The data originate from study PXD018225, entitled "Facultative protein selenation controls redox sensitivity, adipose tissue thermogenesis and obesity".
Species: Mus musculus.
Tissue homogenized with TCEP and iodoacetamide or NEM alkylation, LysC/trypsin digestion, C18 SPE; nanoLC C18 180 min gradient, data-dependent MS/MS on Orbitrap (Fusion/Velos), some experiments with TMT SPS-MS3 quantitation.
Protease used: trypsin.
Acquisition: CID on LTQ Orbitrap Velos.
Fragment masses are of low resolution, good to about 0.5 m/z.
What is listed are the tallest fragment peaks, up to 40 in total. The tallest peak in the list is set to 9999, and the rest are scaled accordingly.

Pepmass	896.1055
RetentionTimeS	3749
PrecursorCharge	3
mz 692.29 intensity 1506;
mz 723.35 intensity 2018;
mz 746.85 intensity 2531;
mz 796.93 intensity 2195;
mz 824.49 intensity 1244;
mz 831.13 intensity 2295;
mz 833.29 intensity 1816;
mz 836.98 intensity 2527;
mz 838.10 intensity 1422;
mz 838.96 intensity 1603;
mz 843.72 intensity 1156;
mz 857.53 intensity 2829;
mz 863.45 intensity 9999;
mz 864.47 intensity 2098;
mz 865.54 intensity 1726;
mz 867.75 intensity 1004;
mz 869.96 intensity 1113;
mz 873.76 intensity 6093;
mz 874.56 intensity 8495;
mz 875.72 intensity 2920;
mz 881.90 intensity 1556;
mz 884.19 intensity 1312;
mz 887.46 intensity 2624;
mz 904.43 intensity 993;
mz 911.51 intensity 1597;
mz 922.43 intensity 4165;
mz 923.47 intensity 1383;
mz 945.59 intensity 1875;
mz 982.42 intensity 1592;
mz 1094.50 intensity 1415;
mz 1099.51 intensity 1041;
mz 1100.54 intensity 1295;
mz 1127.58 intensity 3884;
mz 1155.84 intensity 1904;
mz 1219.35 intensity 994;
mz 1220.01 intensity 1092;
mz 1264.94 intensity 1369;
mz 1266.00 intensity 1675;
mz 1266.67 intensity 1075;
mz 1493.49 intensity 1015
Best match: [+229.1629]-AGGGGGGGGGSSGDYGLVTAGC[+125.0477]GFGK[+229.1629]
Probability correct: 60%
Peak labels: 873.76 [b20-18^2] | 922.43 [y6] | 1127.58 [b24^2] | 796.93 [b18^2] | 911.51 [b21^2] | 1094.50 [y8] | 923.47 [y6 isotope] | 1493.49 [b17] | 904.43 [y6-18]